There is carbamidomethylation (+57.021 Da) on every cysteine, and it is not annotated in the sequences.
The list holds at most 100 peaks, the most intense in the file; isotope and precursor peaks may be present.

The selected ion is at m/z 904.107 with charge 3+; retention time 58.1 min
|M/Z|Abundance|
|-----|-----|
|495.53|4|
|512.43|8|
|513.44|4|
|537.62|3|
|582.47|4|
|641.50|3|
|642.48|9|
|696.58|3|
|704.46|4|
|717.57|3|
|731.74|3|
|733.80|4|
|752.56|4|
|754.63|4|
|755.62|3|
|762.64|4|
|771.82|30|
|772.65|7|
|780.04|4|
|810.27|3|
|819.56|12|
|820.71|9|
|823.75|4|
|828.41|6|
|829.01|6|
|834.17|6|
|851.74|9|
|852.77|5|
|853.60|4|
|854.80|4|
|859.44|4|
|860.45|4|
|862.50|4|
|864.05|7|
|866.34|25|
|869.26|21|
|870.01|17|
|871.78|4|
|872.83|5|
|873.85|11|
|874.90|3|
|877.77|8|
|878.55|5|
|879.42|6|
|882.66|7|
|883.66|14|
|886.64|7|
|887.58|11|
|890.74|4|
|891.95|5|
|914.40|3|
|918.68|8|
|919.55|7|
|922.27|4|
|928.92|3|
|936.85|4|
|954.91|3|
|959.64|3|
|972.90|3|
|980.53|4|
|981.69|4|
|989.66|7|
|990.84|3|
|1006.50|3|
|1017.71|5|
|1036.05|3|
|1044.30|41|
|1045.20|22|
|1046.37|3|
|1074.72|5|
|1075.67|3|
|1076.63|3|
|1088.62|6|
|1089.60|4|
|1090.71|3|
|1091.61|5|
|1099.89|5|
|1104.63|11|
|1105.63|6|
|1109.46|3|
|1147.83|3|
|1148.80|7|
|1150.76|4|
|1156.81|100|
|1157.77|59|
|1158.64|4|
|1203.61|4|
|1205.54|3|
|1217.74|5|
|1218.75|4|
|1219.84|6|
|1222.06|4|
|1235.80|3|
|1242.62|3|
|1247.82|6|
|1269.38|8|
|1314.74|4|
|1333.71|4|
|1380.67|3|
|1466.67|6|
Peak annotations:
914.40 y7
1203.61 y9
1044.30 y17 2+
1156.81 y19 2+
771.82 y12-H2O 2+ or y19 3+
Peptide call: DLGIPKPFGPQVEEECCLETHVR
P(correct): 0.99
Lower-ranked matches: none close
Modified residues: only the fixed ones | Molecular formula: C117H184N32O38S2 | Share of listed intensity explained: 23% | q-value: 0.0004 | Neutral mass: 2709.299 Da | Order not shown by the fragments: D1-I4, P5-K6, P7-E14, E15-C16, C17-R23

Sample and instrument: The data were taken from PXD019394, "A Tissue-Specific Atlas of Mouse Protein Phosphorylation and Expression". Derived from Mus musculus. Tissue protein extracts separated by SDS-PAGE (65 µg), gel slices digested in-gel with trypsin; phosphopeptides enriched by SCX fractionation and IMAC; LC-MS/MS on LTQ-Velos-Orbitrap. Experimental condition: run type: fraction series; material: brain; extract: whole proteome, in-gel tryptic digest; fraction: 6. The proteins were cleaved with trypsin. Method used for fragmentation: CID. Fragment tolerance: 0.5 m/z.